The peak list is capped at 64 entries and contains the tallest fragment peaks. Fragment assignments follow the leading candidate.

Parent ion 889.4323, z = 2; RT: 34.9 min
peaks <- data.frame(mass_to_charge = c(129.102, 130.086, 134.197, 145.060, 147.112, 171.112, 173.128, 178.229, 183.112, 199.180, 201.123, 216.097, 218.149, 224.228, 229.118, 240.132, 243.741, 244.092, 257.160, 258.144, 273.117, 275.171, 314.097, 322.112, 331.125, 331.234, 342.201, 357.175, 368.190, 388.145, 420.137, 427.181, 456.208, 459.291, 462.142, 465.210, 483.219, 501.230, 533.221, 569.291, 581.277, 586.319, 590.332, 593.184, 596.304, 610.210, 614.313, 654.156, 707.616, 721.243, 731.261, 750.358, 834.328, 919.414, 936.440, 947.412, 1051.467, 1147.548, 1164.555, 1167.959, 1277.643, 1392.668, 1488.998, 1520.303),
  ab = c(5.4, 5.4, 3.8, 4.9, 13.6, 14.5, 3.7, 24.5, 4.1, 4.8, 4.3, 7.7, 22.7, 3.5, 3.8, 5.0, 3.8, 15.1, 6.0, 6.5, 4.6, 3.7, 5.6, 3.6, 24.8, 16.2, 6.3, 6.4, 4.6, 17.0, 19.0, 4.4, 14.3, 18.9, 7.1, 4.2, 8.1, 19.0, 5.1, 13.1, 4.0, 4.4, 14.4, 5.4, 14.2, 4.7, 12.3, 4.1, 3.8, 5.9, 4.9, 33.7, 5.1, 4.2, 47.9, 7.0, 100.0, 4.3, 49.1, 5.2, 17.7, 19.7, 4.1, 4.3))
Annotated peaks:
- 147.112: y1+
- 218.149: y2+
- 331.234: y3+
- 459.291: y4+
- 590.332: y5+
- 750.358: y6+
- 936.440: y7+
- 1051.467: y8+
- 1164.555: y9+
- 1277.643: y10+
- 1392.668: y11+
- 171.112: b2+
- 258.144: b3+
- 501.230: b5+
- 614.313: b6+
- 129.102: y1-H2O+
- 130.086: y1-NH3+
- 201.123: y2-NH3+
- 919.414: y7-NH3+
- 240.132: b3-H2O+
- 368.190: b4-H2O+
- 483.219: b5-H2O+
- 596.304: b6-H2O+
- 586.319: a6+
- 145.060: internal GS
- 216.097: internal SQ
- 229.118: internal DL
- 244.092: internal QD
- 273.117: internal GSQ
- 331.125: internal SQD
- 342.201: internal DLL
- 357.175: internal QDL
- 388.145: internal GSQD
- 420.137: internal C(cam)MQ
- 462.142: internal N(deam)WC(cam)
- 533.221: internal C(cam)MQI
- 593.184: internal N(deam)WC(cam)M
Possible peptides:
#1 LGSQDLLN(deam)WC(cam)MQIAK [99%]
Modified residues: deamidation on N8 and carbamidomethylation on C10 | Theoretical neutral mass: 1776.8539 Da | Mass error: -2.2 ppm | Matched intensity: 79% | Source protein: Receptor tyrosine-protein kinase erbB-2 (ERBB2, P04626) | Neutral mass: 1776.850 Da

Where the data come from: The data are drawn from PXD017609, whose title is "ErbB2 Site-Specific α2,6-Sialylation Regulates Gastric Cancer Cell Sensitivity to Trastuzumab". The sample was prepared from Homo sapiens. Experimental condition: material: ErbB2 immunoprecipitate, gel band. The peptides result from digestion with trypsin. The peptide ions were fragmented by HCD; the mass spectrometer was Orbitrap Fusion.